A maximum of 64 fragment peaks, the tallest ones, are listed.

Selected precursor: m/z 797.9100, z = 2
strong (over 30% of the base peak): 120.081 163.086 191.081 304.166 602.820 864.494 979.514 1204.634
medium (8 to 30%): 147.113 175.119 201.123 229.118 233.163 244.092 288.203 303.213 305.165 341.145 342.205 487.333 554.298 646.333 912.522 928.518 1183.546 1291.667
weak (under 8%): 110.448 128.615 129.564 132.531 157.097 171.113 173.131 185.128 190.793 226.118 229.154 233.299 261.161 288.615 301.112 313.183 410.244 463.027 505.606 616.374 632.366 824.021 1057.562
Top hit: (+43.01)-FLSPQDTFEALKR
How sure: 90%
Mods: carbamylation on the N-terminus | Precursor mass error: -6.1 ppm | Protein: RNA-binding protein 12 (RBM12, Q9NTZ6) | Residues: 350-362 | Protein's organism: Homo sapiens | Observed mass: 1593.805 Da | Order not fixed by the main ion series: T7-F8, A10-L11
Peaks accounted for: 1204.634 y10, 191.081 b1, 304.166 b2, 602.820 y10^2, 120.081 imm. F, 163.086 a1, 864.494 y7, 979.514 y8, 175.119 y1, 554.298 y9^2, 201.123 internal-LS, 1291.667 y11, 487.333 y4, 646.333 y11^2, 341.145 internal-PQD, 303.213 y2, 244.092 internal-QD, 616.374 y5, 226.118 internal-PQ, 185.128 internal-AL

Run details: The sample derives from Homo sapiens. Recorded for this sample: material: cultured cells; fraction: HILIC fraction 10. Cleaved with trypsin. The experiment used HCD for fragmentation.